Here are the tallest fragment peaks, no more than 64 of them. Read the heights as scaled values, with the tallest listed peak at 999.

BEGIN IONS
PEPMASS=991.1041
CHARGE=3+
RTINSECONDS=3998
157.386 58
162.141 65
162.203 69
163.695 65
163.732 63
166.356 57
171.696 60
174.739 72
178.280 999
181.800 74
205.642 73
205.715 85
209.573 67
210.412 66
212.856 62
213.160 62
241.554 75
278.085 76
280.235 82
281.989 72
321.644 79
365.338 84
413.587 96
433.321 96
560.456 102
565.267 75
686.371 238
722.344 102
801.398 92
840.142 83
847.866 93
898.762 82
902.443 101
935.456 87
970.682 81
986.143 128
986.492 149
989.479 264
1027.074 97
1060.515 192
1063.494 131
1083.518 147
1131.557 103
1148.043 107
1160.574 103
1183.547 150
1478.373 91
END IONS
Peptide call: EHTVDYIGFSYYM[+15.9949]SMAASTDPEELAK
Probability: 0.35
Could also be: EHTVDYIGFSYYMSM[+15.9949]AASTDPEELAK (prob. 0.20); other (prob. 0.45)
Observed mass: 2970.290 Da
Annotation for the first candidate:
mz,ion
686.37,y6
801.40,y7
902.44,y8
989.48,y9
1060.52,y10
1131.56,y11

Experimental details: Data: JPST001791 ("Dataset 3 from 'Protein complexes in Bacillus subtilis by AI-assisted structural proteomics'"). Species: Bacillus subtilis subsp. subtilis str. 168. Sample conditions: strain: 168; material: cells, soluble proteome; treatment: in-cell crosslinking with DSSO; extract: crosslinked peptides enriched by cation exchange and size exclusion chromatography. Enzyme used for proteolysis: trypsin. Instrument | Orbitrap Fusion Lumos.